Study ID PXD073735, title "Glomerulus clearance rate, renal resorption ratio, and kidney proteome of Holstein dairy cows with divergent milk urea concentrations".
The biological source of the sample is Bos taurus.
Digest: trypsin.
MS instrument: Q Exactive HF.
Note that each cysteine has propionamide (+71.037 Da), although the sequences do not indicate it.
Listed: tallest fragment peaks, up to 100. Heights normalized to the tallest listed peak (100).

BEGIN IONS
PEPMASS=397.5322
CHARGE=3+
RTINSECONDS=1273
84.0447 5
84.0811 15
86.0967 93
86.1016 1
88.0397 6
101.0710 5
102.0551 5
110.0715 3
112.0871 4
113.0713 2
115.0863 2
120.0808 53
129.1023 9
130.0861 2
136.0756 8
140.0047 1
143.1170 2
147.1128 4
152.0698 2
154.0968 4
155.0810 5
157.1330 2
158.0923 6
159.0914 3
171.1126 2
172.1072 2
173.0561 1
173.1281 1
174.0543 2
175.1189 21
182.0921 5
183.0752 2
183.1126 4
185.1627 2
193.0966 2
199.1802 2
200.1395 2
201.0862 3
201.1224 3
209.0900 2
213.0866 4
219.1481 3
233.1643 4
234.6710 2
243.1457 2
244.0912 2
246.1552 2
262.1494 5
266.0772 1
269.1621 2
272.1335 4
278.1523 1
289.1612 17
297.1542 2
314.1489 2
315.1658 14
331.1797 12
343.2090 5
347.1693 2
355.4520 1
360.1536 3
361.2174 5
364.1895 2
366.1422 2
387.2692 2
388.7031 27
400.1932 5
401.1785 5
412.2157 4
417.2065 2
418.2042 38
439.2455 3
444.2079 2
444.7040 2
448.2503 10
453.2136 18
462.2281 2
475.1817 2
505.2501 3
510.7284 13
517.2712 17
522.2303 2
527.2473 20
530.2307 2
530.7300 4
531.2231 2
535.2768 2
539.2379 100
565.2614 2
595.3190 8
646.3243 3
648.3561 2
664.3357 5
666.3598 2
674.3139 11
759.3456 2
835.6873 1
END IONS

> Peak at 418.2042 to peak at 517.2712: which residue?
Subtraction gives 99.0670, which matches the residue mass of valine (V) (99.0684).

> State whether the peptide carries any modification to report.
No reportable modification.

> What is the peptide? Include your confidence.
KADPDFVENR (confidence 99%)

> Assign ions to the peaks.
84.04	Imm-E-H2O
84.08	Imm-K-NH3
88.04	Imm-D
102.06	Imm-E
112.09	Imm-R-NH3
120.08	Imm-F
158.09	y1-NH3
175.12	y1
183.11	b2-NH3
200.14	b2
272.13	y2-NH3
289.16	y2
297.15	b3-H2O
315.17	b3
360.15	internal PDF
400.19	y3-H2O
401.18	y3-NH3
412.22	b4
418.20	y3
475.18	internal DPDF
517.27	y4
527.25	b5
646.32	y5-H2O
664.34	y5
674.31	b6